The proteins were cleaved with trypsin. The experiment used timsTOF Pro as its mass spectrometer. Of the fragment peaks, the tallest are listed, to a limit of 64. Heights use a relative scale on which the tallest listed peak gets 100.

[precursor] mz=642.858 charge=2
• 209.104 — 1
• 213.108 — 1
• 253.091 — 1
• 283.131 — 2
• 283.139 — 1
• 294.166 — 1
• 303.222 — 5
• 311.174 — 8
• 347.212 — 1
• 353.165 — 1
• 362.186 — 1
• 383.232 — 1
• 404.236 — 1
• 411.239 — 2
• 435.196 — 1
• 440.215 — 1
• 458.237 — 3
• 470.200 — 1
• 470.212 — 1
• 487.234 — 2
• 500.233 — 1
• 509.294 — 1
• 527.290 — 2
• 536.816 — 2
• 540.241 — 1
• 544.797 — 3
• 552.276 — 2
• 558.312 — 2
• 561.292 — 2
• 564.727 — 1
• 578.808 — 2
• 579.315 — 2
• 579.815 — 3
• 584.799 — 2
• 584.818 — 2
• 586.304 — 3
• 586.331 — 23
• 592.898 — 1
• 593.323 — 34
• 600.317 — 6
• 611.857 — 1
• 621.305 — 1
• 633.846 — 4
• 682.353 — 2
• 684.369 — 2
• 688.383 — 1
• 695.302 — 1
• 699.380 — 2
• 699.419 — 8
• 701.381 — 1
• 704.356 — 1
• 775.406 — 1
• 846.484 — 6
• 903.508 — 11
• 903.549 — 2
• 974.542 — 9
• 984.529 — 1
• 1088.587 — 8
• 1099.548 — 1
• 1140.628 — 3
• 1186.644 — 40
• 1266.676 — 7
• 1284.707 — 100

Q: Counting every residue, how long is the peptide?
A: The peptide is 12 residues long.

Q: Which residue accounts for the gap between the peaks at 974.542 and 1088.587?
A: A difference of 114.045 is observed; it matches asparagine (N), residue mass 114.043.

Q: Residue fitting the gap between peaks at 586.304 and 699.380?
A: The residue mass of leucine or isoleucine (L/I) is 113.084, which matches the gap of 113.076.

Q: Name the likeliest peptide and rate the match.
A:
* VPNAGFIPADRK (almost certain, 99%)

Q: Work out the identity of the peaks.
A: 586.331 is y5, 699.419 is y6 +I, 846.484 is y7 +F, 903.508 is y8 +G, 974.542 is y9 +A, 1088.587 is y10 +N, 544.797 is y10^2, 593.323 is y11^2 +P, 311.174 is b3 +VPN, 586.304 is b6 +AGF, 699.380 is b7 +I, 682.353 is b7-NH3, 561.292 is b11-NH3^2, 633.846 is precursor-H2O^2, 1284.707 is precursor, 283.139 is internal PNA, 487.234 is internal PNAGF, 600.317 is internal PNAGFI

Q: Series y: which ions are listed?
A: y5, y6, y7, y8, y9, y10 and y11.

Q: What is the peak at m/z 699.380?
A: Peak at m/z 699.380, assigned b7: the first 7 residues (VPNAGFI), charge 1+.